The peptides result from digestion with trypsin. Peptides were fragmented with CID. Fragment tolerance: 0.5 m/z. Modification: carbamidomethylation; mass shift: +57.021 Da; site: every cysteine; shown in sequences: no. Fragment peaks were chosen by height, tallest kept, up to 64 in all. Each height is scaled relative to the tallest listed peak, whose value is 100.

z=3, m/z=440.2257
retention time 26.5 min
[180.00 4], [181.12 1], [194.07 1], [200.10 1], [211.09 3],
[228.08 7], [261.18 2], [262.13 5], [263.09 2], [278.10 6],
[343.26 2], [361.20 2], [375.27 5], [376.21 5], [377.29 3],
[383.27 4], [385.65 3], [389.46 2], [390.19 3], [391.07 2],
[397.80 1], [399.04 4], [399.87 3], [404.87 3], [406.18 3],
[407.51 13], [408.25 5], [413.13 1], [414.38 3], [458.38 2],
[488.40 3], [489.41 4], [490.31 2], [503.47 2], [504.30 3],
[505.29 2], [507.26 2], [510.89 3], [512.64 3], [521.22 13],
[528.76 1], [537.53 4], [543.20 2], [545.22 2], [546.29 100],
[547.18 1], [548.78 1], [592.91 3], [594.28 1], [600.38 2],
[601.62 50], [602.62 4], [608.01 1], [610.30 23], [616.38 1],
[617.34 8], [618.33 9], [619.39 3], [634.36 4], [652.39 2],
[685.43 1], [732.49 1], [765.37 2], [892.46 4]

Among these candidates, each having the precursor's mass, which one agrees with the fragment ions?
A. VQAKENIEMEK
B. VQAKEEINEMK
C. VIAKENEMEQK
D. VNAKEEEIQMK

Best fit: B
Matched b and y fragment ions: 6 for A, 13 for B, 3 for C and 6 for D.

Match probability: 0.99
Fragment annotation: 278.10 [y2], 521.22 [y4], 634.36 [y5], 892.46 [y7], 510.89 [y8++], 546.29 [y9++], 610.30 [y10++], 407.51 [y10+++], 228.08 [b2], 390.19 [y3-NH3], 601.62 [y10-H2O++], 211.09 [b2-NH3]